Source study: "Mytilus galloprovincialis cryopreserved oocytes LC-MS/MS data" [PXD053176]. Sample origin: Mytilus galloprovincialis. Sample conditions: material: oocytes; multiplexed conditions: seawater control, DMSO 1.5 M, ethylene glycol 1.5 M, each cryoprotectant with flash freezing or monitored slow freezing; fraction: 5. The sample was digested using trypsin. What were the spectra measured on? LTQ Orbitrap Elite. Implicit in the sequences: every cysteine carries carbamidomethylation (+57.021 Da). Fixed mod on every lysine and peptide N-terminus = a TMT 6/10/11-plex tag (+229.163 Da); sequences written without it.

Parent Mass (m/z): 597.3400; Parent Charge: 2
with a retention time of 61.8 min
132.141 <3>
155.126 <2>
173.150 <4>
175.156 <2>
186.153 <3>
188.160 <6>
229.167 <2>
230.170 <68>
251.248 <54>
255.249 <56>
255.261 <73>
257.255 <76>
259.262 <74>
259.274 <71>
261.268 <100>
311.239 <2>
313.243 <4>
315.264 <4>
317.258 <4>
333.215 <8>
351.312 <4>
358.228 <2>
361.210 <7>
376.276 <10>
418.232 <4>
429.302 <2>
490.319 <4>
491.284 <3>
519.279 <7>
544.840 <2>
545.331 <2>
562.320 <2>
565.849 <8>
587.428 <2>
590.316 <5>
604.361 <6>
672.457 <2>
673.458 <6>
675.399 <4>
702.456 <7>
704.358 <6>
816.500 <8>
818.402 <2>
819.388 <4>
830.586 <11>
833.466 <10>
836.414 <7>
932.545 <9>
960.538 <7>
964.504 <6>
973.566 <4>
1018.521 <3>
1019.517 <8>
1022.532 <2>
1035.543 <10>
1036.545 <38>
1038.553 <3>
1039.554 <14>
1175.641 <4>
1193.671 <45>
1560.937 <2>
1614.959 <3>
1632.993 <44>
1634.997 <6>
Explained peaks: 230.170 = whole tag, 333.215 = a1+, 361.210 = b1+, 376.276 = y1+, 418.232 = b2+, 490.319 = y2+, 491.284 = a3+, 519.279 = b3+, 562.320 = a4+, 590.316 = b4+, 604.361 = y3+, 675.399 = y4+, 704.358 = b5+, 818.402 = b6+, 833.466 = y6+, 1193.671 = p+
Top hit: MGTANNK 90%
Modifications: only the fixed ones | Chemical formula: C44[13C]8H90N12[15N]2O15S | Theoretical neutral mass: 1192.6640 Da | Mass error: +1.2 ppm | Matched intensity: 20% | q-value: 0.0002 | Measured neutral mass: 1192.665 Da